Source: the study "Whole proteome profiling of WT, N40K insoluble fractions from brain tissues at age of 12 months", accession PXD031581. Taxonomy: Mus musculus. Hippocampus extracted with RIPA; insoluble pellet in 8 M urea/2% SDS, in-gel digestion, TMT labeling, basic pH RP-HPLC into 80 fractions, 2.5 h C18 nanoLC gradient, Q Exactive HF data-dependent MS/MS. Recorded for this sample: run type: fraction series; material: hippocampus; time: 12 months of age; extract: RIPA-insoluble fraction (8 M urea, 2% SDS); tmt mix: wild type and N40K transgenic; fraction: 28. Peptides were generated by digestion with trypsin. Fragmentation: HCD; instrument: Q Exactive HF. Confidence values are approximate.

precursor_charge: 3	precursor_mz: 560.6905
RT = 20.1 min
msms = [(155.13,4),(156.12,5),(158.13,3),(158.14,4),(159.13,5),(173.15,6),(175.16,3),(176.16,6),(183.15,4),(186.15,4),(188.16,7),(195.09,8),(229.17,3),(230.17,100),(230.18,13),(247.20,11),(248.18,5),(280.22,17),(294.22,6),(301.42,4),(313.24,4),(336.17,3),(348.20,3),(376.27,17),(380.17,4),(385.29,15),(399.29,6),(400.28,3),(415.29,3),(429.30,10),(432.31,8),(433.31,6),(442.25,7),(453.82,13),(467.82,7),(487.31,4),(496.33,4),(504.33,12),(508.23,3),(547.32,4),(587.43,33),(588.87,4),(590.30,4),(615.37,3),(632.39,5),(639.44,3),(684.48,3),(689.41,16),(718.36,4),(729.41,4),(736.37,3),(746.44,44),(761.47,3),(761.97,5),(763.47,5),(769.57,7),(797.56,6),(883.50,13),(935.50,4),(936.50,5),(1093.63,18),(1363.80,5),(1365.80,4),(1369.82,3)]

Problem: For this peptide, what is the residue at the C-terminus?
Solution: K (lysine).

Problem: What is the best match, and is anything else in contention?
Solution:
  [+229.1629]-K[+229.1629]PLHGGQQK[+229.1629] (prob. 0.99)

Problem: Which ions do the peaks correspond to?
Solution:
ion	m/z
tag ion	230.17
y(5)	746.44
b(1)	587.43
y(8)	1093.63
y(1)	376.27
y(4)	689.41
y(6)	883.50
y(2)	504.33
a(3)	769.57
y(6) 2+	442.25
b(4) 2+	467.82
b(1) 2+	294.22
b(3)	797.56
b(3) 2+	399.29
y(3)	632.39
b(7) 2+	588.87
y(8) 2+	547.32
internal PLHGGQ	590.30
y(5)-NH3	729.41
y(2)-NH3	487.31
b(5) 2+	496.33
internal HGGQ	380.17
internal PLH	348.20
b(2)	684.48
y(3)-NH3	615.37

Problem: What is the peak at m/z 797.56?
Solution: m/z 797.56, ion b(3), the first 3 residues (KPL), charge 1+.